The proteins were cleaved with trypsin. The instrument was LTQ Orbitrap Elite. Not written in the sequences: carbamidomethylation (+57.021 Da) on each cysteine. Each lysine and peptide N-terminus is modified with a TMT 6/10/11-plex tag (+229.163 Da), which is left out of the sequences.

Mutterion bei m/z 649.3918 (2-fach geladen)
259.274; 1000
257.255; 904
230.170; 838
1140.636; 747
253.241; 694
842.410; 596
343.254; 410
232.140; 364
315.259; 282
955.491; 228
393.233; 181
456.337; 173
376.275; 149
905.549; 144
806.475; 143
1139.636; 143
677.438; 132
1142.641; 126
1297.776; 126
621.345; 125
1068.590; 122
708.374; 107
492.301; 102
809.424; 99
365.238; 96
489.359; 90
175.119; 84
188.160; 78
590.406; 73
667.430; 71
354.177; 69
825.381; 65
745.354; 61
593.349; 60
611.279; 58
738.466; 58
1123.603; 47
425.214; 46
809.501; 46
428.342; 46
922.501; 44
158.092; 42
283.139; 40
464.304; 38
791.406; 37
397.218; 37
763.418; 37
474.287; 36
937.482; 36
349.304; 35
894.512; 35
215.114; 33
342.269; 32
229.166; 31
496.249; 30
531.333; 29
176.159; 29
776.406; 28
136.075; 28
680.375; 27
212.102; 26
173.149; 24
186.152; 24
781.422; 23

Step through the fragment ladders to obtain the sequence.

Taking the precursor at m/z 649.3918 with its charge of 2+, we get a neutral mass of 1296.769 Da.

With water plus a proton (19.018) as the starting point, the y ladder from the C-terminus reads:
y1 376.275: +357.257 = K(+229.16)
y2 489.359: +113.084 = L/I
y3 590.406: +101.047 = T
y4 677.438: +87.032 = S
y5 806.475: +129.037 = E
y6 905.549: +99.074 = V
Interval from the last y ion to the full peptide (MH+): 392.23 = Y with the terminal +229.16

b-ion ladder, read starting at the N-terminus, from a single proton (1.007):
b1 393.233: +392.226 = Y with the terminal +229.16
b2 492.301: +99.068 = V
b3 621.345: +129.044 = E
b4 708.374: +87.029 = S
b5 809.424: +101.050 = T
b6 922.501: +113.077 = L/I
Subtract the last b ion from the whole peptide (MH+, less water): 357.26 = K(+229.16)

YVESTIK is the matched peptide, and its calculated mass is 1296.769 Da. The ladders do not distinguish L from I.

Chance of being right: 99%
What each peak is:
136.075,imm. Y
230.170,tag ion
365.238,a(1)
376.275,y(1)
393.233,b(1)
464.304,a(2)
474.287,b(2)-H2O
489.359,y(2)
492.301,b(2)
590.406,y(3)
593.349,a(3)
621.345,b(3)
677.438,y(4)
708.374,b(4)
791.406,b(5)-H2O
806.475,y(5)
809.424,b(5)
894.512,a(6)
905.549,y(6)
922.501,b(6)
1297.776,parent